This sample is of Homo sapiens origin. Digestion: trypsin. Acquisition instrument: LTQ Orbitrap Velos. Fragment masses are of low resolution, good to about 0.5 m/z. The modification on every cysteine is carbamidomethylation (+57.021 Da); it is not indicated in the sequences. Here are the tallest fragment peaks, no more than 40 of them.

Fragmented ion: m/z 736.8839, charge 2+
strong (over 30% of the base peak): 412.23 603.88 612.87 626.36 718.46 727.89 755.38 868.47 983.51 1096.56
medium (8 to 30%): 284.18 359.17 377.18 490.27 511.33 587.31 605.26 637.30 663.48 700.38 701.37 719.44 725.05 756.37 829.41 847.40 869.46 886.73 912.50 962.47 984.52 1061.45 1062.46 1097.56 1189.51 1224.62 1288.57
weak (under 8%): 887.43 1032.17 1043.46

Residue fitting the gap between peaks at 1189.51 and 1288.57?
The difference is 99.06, which corresponds to valine (V), residue mass 99.07.

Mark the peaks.
284.18 (y2 +VR(+10.01)), 412.23 (y3 +Q), 511.33 (y4 +V), 626.36 (y5 +D), 755.38 (y6 +E), 868.47 (y7 +L), 983.51 (y8 +D), 1096.56 (y9 +L), 1224.62 (y10 +Q), 612.87 (y10^2), 663.48 (y11^2 +T), 377.18 (b3 +FTQ), 490.27 (b4 +L), 605.26 (b5 +D), 718.46 (b6 +L), 847.40 (b7 +E), 962.47 (b8 +D), 1061.45 (b9 +V), 1189.51 (b10 +Q), 1288.57 (b11 +V), 603.88 (y10-H2O^2), 359.17 (b3-H2O), 587.31 (b5-H2O), 700.38 (b6-H2O), 829.41 (b7-H2O), 1043.46 (b9-H2O), 727.89 (precursor-H2O^2), 756.37 (y6+i), 869.46 (y7+i), 984.52 (y8+i), 1062.46 (b9+i), 1097.56 (y9+i)

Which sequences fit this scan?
{"FTQLDLEDVQVR(+10.01)": "99%"}

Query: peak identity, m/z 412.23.
That's y3 at m/z 412.23, in other words the last 3 residues (QVR), charge 1+.

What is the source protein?
Structural maintenance of chromosomes protein 4 (SMC4, Q9NTJ3), residues 390 to 401.